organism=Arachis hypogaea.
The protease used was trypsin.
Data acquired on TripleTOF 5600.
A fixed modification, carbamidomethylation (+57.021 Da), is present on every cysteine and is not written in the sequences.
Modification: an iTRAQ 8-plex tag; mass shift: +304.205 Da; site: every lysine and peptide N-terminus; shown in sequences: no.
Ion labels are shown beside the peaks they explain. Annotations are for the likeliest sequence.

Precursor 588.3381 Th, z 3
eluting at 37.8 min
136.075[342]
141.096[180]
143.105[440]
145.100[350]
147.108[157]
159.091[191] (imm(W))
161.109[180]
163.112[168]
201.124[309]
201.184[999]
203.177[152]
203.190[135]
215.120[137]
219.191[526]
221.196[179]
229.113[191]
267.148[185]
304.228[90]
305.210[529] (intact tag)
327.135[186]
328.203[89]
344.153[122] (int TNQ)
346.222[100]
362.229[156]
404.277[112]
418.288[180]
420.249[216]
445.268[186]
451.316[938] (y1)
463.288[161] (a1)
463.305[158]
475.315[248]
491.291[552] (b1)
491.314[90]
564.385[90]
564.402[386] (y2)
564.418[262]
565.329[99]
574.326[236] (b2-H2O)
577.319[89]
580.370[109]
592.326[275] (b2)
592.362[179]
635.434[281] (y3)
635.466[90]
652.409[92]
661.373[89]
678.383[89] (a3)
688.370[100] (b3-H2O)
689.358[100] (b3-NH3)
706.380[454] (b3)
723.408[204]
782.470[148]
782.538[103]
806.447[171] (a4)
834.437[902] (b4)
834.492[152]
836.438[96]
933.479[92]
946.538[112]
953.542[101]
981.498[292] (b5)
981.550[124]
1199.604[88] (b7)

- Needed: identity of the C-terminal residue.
  Lysine (K)

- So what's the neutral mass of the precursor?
  Neutral mass = 3 × (m/z − 1.00728) = 1761.992 Da.

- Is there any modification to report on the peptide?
  No modification to report.

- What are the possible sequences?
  {"WTNQFFALK": 0.99}

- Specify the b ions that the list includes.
  b1, b2, b3, b4, b5 and b7.